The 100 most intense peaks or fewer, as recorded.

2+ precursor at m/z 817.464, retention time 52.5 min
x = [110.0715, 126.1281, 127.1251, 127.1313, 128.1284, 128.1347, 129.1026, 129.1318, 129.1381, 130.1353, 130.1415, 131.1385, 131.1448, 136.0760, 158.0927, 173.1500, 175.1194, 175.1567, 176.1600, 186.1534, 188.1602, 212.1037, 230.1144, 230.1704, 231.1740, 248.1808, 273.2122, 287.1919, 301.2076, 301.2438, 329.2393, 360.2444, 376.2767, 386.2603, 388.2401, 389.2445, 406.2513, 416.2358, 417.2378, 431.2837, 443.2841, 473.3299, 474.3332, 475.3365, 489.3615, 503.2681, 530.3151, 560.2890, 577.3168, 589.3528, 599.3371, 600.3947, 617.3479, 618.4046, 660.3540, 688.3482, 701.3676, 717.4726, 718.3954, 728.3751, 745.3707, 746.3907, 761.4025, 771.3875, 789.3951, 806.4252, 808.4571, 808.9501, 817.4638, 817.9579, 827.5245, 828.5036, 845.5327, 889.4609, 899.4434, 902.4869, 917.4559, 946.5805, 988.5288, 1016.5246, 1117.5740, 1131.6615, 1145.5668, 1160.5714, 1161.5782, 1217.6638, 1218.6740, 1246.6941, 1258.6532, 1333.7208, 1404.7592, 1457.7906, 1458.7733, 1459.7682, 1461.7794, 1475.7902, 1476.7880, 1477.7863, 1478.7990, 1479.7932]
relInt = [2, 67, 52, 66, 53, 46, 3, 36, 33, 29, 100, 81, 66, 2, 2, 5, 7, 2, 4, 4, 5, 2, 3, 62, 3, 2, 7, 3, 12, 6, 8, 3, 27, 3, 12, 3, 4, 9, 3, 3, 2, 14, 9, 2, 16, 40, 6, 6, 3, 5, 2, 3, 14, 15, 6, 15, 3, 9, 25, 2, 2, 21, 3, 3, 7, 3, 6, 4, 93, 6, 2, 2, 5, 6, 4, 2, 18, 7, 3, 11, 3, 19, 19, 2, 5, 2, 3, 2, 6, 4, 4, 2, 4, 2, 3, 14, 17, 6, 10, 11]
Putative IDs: {"[+229.1629]-ASDGQTQVEIK[+229.1629]": "99%"}
Elemental formula: C64[13C]8H122N16[15N]2O24
Theoretical neutral mass: 1632.9088 Da
Share of listed intensity explained: 80%
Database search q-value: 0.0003
Source protein: Heat shock 70 kDa protein cognate 5 (Hsc70-5, P29845)
Residues: 475-485
Protein's organism: Drosophila melanogaster
Peptide ends: one end was not made by the enzyme
Peak annotations: {"126.1281": "reporter ion", "127.1251": "reporter ion", "127.1313": "reporter ion", "128.1284": "reporter ion", "128.1347": "reporter ion", "129.1318": "reporter ion", "129.1381": "reporter ion", "130.1353": "reporter ion", "130.1415": "reporter ion", "131.1385": "reporter ion", "131.1448": "reporter ion", "212.1037": "internal QT-H2O", "230.1144": "internal QT", "230.1704": "whole tag", "231.1740": "whole tag 13C", "273.2122": "a1", "301.2076": "b1", "360.2444": "a2", "376.2767": "y1", "388.2401": "b2", "389.2445": "b2 13C", "489.3615": "y2", "503.2681": "b3", "560.2890": "b4", "600.3947": "y3-H2O", "618.4046": "y3", "660.3540": "a5", "688.3482": "b5", "717.4726": "y4", "761.4025": "a6", "771.3875": "b6-H2O", "789.3951": "b6", "808.4571": "parent-H2O++", "817.4638": "parent++", "817.9579": "parent++ 13C", "827.5245": "y5-H2O", "828.5036": "y5-NH3", "845.5327": "y5", "889.4609": "a7", "899.4434": "b7-H2O", "917.4559": "b7", "946.5805": "y6", "988.5288": "a8", "1016.5246": "b8", "1117.5740": "a9", "1131.6615": "y8", "1145.5668": "b9", "1246.6941": "y9", "1258.6532": "b10", "1333.7208": "y10"}

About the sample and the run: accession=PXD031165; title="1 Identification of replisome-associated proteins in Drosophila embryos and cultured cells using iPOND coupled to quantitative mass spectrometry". Material from Drosophila melanogaster was analysed. The sample: extract: iPOND streptavidin pull-down of EdU-labelled nascent chromatin; multiplexed conditions: EdU pulse and thymidine chase replicates. Proteins were proteolysed with trypsin. Precursors were fragmented using HCD.